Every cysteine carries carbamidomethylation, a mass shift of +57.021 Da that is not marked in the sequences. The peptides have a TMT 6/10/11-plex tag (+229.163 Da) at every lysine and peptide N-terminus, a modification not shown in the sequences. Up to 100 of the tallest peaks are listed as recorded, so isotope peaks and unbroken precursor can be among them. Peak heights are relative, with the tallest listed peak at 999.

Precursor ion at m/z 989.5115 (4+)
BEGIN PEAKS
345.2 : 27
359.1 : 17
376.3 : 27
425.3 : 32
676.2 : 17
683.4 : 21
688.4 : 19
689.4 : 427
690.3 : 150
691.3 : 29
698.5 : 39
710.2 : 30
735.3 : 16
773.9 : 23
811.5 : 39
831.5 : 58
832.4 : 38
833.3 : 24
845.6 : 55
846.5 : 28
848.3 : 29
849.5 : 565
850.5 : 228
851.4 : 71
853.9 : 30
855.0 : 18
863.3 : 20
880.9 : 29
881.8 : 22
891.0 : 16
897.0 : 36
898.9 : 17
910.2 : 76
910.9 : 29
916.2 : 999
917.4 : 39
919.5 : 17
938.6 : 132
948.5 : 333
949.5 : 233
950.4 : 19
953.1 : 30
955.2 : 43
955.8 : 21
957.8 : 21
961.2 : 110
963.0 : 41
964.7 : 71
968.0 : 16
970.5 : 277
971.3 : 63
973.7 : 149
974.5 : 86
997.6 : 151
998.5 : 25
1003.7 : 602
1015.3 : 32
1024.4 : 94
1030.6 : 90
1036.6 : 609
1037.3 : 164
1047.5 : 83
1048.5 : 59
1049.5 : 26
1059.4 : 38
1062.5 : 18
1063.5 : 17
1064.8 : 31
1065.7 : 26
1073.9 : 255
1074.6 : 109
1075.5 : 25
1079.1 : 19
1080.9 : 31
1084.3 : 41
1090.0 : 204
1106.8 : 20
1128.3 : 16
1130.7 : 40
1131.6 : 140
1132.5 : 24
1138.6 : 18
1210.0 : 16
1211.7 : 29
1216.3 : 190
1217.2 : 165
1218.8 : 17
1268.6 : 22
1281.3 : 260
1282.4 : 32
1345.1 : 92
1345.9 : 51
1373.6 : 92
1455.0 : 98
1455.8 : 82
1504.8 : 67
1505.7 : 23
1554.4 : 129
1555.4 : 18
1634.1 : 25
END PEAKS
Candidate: EPLYVGVDDDKANATVDGLEQGYVVCPSEK, probability 99%
Formula: C165[13C]12H279N38[15N]3O58S; Calculated mass: 3954.0177 Da; Error: -0.2 ppm; Share of listed intensity explained: 36%; Cleavages seen: 13 of 29; Protein: ATP-dependent RNA helicase DDX18 (DDX18, Q9NVP1); Position in protein: 382-411; Taxon: Homo sapiens; Neutral mass: 3954.017 Da; Order taken from the database: E1-K11, A12-A14, D17-L19, P27-E29
Assigned peaks: y4^2 at 345.2; y1 at 376.3; y5^2 at 425.3; y4 at 689.4; y4+i at 690.3; y10^2 at 698.5; b11^2 at 845.6; y5 at 849.5; y5+i at 850.5; y6 at 948.5; y6+i at 949.5; y15^2 at 955.2; b14^2 at 973.7; b15^2 at 1024.4; y7-NH3 at 1030.6; y7 at 1047.5; y7+i at 1048.5; b16^2 at 1073.9; b19^2 at 1216.3; b21^2 at 1345.1; b22^2 at 1373.6; b23^2 at 1455.0

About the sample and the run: Source species: Homo sapiens. Digestion: trypsin. Acquired on Orbitrap Fusion Lumos with CID. The fragment scans are low resolution (about ±0.5 m/z).